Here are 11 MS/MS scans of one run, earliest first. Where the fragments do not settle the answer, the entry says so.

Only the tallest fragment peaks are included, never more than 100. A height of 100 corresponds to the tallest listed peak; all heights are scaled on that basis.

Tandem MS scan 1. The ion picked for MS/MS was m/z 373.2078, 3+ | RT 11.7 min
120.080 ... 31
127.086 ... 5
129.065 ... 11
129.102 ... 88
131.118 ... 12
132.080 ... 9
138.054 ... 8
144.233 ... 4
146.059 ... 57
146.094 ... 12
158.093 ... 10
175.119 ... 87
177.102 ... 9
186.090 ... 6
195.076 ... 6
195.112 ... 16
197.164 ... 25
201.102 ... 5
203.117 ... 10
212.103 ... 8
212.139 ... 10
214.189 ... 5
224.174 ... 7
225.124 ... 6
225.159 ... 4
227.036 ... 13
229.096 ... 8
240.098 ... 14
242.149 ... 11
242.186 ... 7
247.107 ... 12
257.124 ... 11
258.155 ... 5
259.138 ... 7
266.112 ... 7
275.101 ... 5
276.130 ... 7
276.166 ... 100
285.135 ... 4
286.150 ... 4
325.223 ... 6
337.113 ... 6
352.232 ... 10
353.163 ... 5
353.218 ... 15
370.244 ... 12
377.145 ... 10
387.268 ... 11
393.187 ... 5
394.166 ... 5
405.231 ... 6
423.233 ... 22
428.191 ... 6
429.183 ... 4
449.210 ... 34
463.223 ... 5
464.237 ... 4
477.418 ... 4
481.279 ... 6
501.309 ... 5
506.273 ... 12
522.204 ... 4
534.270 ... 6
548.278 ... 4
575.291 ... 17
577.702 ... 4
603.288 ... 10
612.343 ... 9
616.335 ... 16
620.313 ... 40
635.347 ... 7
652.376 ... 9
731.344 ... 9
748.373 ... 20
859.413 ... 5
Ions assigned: none made
Likeliest peptide: unknown

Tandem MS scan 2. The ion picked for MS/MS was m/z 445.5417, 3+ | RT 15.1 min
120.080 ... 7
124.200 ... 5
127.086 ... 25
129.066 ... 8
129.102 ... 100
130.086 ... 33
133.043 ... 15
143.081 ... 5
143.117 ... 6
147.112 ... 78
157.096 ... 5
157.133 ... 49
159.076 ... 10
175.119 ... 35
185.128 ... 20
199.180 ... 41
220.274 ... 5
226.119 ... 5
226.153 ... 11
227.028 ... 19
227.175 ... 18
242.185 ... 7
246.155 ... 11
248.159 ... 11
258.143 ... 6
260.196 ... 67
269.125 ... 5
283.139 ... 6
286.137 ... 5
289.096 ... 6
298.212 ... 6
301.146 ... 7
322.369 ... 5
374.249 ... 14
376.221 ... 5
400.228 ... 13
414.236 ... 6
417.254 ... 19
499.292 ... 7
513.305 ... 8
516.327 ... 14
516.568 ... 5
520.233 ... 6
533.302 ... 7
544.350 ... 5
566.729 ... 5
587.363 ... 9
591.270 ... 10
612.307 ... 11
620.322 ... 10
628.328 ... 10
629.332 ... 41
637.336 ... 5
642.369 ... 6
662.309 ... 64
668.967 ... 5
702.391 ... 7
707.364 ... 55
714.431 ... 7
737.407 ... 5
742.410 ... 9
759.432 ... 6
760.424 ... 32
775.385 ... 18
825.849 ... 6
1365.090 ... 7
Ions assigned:
175.119,y1
417.254,y3
133.043,C(cam) immonium
516.327,y4
400.228,y3-NH3
246.155,y2
587.363,y5
129.066,b2
702.391,y6
499.292,y4-NH3
289.096,b3
Likeliest peptide: GAC(cam)AGSEDAVK(carb)AR
Estimated confidence: tentative, 40%
Alternatives: none close

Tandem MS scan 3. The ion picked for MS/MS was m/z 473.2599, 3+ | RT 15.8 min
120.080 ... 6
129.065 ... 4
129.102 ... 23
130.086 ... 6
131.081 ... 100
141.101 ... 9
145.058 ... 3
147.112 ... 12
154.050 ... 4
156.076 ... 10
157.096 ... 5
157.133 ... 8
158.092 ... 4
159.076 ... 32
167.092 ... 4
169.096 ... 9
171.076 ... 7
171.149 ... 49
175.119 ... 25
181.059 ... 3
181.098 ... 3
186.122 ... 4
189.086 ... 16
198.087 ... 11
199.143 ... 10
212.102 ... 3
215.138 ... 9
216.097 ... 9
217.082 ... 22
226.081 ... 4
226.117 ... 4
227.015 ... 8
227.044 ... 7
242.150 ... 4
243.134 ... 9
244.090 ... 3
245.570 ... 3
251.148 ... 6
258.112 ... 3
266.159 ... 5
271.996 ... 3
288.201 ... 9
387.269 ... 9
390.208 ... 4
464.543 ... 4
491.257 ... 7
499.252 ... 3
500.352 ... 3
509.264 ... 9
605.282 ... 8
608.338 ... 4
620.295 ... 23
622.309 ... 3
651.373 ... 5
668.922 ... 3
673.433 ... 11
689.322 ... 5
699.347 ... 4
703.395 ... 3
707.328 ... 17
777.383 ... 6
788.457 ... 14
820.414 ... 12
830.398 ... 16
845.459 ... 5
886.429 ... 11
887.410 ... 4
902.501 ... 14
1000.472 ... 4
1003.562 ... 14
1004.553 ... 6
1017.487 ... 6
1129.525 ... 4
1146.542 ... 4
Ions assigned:
171.149,a2
175.119,y1
788.457,y6
902.501,y7
673.433,y5
199.143,b2
288.201,y2
387.269,y3
158.092,y1-NH3
Likeliest peptide: VVSETNDTK(cam)VLR
Estimated confidence: leaning, 75%
Alternatives: none close

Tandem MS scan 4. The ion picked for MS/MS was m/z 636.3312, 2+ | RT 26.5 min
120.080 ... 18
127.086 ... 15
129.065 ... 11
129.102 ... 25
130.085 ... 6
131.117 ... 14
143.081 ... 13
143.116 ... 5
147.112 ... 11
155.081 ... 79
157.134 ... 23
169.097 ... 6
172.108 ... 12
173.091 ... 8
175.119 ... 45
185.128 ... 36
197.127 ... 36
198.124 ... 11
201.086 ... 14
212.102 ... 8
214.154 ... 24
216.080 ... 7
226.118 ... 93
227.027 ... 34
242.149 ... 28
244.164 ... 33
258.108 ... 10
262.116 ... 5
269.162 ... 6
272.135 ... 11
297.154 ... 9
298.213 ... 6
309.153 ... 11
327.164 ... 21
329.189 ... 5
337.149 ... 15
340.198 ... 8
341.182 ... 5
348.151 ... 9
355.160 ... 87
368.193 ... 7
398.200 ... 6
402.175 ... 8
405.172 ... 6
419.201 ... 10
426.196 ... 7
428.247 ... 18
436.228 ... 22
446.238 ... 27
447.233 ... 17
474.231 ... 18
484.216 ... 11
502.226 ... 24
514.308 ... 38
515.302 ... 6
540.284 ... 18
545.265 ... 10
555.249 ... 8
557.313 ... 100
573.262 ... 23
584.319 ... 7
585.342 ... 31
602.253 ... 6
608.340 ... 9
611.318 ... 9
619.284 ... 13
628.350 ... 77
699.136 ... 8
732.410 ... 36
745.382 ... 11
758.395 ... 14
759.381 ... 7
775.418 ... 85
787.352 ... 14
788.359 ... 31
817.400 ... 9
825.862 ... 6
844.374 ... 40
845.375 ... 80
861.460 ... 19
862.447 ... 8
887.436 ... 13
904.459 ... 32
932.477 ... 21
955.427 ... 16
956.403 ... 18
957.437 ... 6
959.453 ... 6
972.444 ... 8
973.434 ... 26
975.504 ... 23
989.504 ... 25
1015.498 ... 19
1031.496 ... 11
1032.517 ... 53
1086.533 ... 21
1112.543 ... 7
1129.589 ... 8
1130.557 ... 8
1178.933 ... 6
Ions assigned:
557.313,y4
226.118,int APG
355.160,int PGAE
775.418,y6
628.350,y5
1032.517,y9
175.119,y1
904.459,y7
502.226,int PGAEF
975.504,y8
573.262,int PGAEFA
1015.498,y9-NH3
540.284,y4-NH3
120.080,F immonium
758.395,y6-NH3
887.436,y7-NH3
143.081,b2
258.108,int GAE
611.318,y5-NH3
297.154,b4
348.151,int AEF
340.198,a5
368.193,b5
1112.543,y10-NH3
269.162,a4
405.172,int GAEF
329.189,y2-NH3
Likeliest peptide: AAPGAEFAPNK(carb)R
Estimated confidence: fairly confident, 90%
Alternatives: none close
Organism: Homo sapiens

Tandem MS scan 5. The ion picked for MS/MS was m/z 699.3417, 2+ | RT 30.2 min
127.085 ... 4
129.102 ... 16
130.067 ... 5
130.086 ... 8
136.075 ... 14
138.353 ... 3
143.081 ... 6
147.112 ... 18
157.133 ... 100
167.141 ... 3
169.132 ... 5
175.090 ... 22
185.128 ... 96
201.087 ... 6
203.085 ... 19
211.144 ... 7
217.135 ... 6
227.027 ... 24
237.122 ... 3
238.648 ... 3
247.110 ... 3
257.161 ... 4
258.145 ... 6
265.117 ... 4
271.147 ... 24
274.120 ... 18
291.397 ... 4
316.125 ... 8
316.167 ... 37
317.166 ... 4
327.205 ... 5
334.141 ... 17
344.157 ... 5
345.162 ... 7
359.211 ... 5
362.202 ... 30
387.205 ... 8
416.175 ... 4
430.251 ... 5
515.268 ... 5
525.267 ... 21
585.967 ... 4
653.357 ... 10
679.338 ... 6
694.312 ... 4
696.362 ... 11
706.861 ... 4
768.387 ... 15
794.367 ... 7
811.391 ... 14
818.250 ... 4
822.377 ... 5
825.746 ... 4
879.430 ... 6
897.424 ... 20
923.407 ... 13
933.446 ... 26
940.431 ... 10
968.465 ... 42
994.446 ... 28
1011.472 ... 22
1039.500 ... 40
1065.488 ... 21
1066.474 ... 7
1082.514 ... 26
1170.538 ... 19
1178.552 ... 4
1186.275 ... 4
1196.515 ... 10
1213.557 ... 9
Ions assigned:
157.133,a2
185.128,b2
316.167,b3
362.202,y3
994.446,y8-NH3
1082.514,y9
175.090,int MA-CO
1011.472,y8
525.267,y4
1065.488,y9-NH3
203.085,int MA
147.112,y1
274.120,int MAA
129.102,y1-H2O
811.391,y6
136.075,Y immonium
923.407,y7-NH3
696.362,y5
940.431,y7
1196.515,y10-NH3
1213.557,y10
130.086,y1-NH3
387.205,b4
794.367,y6-NH3
201.087,int AE
679.338,y5-NH3
143.081,int AA
258.145,y2-NH3
359.211,a4
257.161,y2-H2O
416.175,int EDK(carb)
Likeliest peptide: ALMAAEDK(carb)YSQK
Estimated confidence: fairly confident, 90%
Alternatives: none close

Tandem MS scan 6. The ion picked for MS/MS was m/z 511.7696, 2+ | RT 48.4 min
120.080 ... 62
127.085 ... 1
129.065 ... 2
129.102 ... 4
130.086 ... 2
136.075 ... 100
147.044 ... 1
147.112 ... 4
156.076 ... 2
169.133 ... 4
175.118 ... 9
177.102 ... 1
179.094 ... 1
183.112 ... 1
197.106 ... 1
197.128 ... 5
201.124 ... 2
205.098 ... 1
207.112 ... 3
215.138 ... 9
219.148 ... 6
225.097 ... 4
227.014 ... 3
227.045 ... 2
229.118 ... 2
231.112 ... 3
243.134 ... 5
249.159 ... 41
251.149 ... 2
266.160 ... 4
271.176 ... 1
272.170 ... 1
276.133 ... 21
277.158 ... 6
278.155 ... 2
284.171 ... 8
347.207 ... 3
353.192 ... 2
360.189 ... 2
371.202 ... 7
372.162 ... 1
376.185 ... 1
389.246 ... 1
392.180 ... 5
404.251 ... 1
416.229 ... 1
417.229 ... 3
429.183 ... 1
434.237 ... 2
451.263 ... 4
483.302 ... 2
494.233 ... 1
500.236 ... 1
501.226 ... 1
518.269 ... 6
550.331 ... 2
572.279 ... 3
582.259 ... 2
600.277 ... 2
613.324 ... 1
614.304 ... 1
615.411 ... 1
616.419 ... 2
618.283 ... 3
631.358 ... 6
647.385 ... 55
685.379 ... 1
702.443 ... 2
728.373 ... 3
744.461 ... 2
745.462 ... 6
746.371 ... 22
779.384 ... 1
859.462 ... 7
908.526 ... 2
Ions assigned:
136.075,Y immonium
120.080,F immonium
249.159,a2
746.371,y6
284.171,y2
859.462,y7
371.202,y3
518.269,y4
277.158,b2
631.358,y5
392.180,b3
147.112,y1
266.160,y2-H2O
225.097,int SH
129.102,y1-H2O
728.373,y6-H2O
201.124,int LD-CO
229.118,int LD
130.086,y1-NH3
353.192,y3-H2O
372.162,int FSH
376.185,int DLF
Likeliest peptide: YLDLFSHK
Estimated confidence: confident, 99%
Alternatives: none close
Organism: Homo sapiens; Termini: one end was not made by the enzyme

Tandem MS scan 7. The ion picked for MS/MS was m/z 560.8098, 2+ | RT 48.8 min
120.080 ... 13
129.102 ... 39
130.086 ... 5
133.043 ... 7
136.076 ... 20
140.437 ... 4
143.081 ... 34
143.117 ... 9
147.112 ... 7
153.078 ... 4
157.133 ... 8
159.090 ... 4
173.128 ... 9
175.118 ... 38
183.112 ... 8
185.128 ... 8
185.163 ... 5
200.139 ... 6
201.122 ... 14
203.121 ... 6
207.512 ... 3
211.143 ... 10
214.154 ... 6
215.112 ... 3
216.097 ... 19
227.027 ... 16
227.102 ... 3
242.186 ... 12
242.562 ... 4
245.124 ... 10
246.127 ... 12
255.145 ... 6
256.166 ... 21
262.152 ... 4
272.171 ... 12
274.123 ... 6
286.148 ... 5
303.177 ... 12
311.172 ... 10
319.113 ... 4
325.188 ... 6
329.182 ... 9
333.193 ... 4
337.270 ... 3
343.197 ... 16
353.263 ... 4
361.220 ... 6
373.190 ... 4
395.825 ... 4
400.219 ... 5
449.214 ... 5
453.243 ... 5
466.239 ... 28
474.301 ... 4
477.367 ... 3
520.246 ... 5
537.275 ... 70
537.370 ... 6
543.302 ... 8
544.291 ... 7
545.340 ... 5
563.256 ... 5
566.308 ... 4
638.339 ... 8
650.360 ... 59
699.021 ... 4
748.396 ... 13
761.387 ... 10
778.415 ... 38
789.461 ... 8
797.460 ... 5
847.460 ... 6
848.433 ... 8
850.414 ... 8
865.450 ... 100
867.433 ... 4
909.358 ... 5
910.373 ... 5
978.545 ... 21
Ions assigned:
865.450,y7
537.275,y4
650.360,y5
175.118,y1
778.415,y6
143.081,b2
466.239,y3
256.166,b3
136.076,Y immonium
216.097,int SQ
343.197,b4
201.122,int LS
303.177,y2
761.387,y6-NH3
311.172,int LSQ-H2O
173.128,int LS-CO
329.182,int LSQ
185.128,int AL
157.133,int AL-CO
848.433,y7-NH3
183.112,int LS-H2O
325.188,b4-H2O
400.219,int ALSQ
286.148,y2-NH3
453.243,b5-H2O
520.246,y4-NH3
449.214,y3-NH3
Likeliest peptide: AALSQIAYQR
Estimated confidence: confident, 99%
Alternatives: none close
Organism: Homo sapiens; Termini: one end was not made by the enzyme

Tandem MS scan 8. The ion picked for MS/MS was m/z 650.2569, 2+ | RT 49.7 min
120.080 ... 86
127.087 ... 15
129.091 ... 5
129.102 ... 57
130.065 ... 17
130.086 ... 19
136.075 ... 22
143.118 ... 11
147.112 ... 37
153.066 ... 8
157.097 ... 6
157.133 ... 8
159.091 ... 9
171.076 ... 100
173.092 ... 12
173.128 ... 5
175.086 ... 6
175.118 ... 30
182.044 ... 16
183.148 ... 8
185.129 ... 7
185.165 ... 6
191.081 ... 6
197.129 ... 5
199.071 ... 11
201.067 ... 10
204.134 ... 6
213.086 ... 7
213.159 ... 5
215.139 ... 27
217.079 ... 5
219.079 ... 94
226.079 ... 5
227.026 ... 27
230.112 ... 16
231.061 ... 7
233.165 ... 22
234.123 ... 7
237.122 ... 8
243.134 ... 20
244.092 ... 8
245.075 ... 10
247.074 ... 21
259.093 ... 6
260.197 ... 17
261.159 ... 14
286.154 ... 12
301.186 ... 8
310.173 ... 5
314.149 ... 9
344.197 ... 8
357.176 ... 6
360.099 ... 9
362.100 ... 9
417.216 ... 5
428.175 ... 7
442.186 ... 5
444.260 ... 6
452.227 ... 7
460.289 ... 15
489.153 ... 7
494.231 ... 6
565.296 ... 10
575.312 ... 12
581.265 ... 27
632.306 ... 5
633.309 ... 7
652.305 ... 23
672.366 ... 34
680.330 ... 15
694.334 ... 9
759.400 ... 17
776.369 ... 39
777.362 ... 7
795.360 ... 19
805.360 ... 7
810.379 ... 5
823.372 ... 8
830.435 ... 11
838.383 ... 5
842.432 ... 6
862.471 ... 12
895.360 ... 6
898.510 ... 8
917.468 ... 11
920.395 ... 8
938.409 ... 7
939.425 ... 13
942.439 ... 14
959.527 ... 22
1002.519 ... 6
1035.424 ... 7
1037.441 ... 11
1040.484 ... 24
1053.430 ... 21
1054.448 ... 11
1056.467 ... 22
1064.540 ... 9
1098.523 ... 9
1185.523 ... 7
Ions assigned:
219.079,a2
129.102,y1-H2O
147.112,y1
1053.430,y8
247.074,b2
130.086,y1-NH3
260.197,y2
565.296,y4
694.334,y5
159.091,W immonium
362.100,b3
823.372,y6
920.395,y7-H2O
805.360,y6-H2O
938.409,y7
1035.424,y8-H2O
Likeliest peptide: DMDDEESW(diox)IK
Estimated confidence: fairly confident, 90%
Alternatives: none close
Organism: Homo sapiens

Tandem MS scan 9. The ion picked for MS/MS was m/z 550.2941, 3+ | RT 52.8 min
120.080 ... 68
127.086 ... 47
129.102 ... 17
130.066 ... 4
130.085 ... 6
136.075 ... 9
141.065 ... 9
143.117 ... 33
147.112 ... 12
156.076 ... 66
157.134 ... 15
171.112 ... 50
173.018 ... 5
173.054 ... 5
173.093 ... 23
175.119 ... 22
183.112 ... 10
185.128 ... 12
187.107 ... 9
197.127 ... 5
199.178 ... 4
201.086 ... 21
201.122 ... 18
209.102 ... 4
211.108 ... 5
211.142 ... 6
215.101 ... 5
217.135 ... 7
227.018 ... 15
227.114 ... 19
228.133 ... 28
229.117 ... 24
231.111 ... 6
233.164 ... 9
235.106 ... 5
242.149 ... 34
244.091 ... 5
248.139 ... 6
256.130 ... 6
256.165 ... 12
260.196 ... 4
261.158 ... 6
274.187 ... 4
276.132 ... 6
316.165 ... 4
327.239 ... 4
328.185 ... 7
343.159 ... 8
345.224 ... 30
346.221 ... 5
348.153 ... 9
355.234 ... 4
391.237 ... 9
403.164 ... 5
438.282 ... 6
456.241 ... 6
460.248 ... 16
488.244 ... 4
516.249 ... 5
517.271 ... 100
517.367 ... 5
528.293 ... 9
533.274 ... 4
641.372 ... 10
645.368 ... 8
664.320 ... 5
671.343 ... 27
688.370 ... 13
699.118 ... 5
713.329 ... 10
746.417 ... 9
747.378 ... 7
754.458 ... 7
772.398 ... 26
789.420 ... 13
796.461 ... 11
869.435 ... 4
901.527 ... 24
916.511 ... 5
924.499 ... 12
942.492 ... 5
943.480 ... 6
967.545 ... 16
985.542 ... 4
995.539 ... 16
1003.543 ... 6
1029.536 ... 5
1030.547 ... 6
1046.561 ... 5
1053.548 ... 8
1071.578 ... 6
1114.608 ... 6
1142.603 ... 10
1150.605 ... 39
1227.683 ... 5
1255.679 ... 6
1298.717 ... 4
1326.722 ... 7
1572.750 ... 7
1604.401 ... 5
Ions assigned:
517.271,y5
120.080,F immonium
345.224,y3
671.343,y6-NH3
772.398,y7-NH3
229.117,b2
175.119,y1
201.122,a2
460.248,y4
688.370,y6
789.420,y7
343.159,int DVQ
747.378,b7
328.185,b3
943.480,b9-H2O
456.241,b4
244.091,int GDA
1046.561,y10
211.108,b2-H2O
942.492,y9-NH3
1029.536,y10-NH3
274.187,y2
Likeliest peptide: LDVQFSGLTK(carb)GDAVR
Estimated confidence: fairly confident, 90%
Alternatives: none close
Organism: Homo sapiens

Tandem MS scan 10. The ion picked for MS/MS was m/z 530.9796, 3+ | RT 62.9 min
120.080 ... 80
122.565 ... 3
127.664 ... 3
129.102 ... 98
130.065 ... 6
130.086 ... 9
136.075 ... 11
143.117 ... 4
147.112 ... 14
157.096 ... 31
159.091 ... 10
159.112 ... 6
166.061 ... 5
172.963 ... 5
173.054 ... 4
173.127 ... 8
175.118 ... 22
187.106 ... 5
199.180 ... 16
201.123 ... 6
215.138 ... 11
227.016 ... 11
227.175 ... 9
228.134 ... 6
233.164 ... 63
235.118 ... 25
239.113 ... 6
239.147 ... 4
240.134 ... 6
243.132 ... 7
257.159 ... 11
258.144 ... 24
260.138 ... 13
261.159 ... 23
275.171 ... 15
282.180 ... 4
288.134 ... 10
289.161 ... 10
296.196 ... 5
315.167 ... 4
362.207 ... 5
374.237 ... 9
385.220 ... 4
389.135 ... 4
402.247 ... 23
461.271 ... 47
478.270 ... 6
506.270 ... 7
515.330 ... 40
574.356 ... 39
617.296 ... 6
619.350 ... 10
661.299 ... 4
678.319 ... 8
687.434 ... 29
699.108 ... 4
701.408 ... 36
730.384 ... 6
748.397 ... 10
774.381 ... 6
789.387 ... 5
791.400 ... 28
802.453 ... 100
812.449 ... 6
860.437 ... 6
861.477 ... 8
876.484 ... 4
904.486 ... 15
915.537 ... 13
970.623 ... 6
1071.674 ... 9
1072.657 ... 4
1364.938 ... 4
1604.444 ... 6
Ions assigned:
129.102,a1
461.271,y4
574.356,y5
157.096,b1
687.434,y6
791.400,b7
258.144,a2
275.171,y2
904.486,b8
147.112,y1
257.159,y2-H2O
619.350,int PHTGLL
1071.674,y10
130.086,y1-NH3
374.237,y3
678.319,b6
506.270,int PHTGL
970.623,y9
315.167,int SVQ
Likeliest peptide: (carb)-IEPHTGLLLLSVQK
Estimated confidence: leaning, 75%
Alternatives: none close

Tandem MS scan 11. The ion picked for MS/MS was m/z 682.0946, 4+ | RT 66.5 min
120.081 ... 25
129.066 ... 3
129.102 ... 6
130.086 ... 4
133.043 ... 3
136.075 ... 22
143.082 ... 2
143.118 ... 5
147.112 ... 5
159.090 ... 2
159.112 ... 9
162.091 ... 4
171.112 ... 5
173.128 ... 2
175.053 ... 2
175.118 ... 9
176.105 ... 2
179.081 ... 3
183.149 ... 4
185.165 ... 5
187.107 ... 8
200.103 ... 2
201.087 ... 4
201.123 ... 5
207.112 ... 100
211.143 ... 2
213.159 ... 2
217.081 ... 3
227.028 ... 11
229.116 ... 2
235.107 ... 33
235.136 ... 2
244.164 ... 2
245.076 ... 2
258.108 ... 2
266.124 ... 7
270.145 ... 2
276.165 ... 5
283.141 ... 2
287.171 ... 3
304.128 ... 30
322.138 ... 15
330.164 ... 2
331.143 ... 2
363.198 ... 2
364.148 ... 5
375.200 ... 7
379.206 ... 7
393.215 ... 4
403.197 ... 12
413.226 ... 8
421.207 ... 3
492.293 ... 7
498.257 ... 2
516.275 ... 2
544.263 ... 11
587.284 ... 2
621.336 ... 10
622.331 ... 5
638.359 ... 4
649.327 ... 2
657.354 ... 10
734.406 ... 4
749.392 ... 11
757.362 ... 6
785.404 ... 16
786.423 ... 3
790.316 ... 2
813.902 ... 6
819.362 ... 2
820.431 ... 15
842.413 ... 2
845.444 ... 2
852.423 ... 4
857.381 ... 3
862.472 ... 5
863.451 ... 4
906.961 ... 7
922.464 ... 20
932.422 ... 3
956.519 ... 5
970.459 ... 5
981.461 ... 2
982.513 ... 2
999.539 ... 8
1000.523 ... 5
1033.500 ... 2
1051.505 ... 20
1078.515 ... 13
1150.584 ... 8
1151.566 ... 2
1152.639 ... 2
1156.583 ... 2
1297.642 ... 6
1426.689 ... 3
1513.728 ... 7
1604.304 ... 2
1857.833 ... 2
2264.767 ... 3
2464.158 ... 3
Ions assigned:
136.075,Y immonium
820.431,b7
749.392,b6
621.336,b5
175.118,y1
999.539,y8
492.293,b4
375.200,b6^2+
379.206,b3
266.124,b2
862.472,y7
734.406,y6
363.198,y3
982.513,y8-NH3
845.444,y7-NH3
Likeliest peptide: HQILEQAVEDYAETVHQLSK(carb)TSR
Estimated confidence: fairly confident, 85%
Alternatives: none close
Organism: Homo sapiens

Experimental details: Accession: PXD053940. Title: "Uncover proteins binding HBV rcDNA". The sample was obtained from Homo sapiens. Recorded for this sample: strain: HepG2-NTCP-K7; material: cell extract; time: 5 min; extract: streptavidin bead pull-down, urea elution. The protein sample was treated with trypsin for digestion. Peptides were fragmented with HCD and the spectra were recorded on Orbitrap Exploris 480.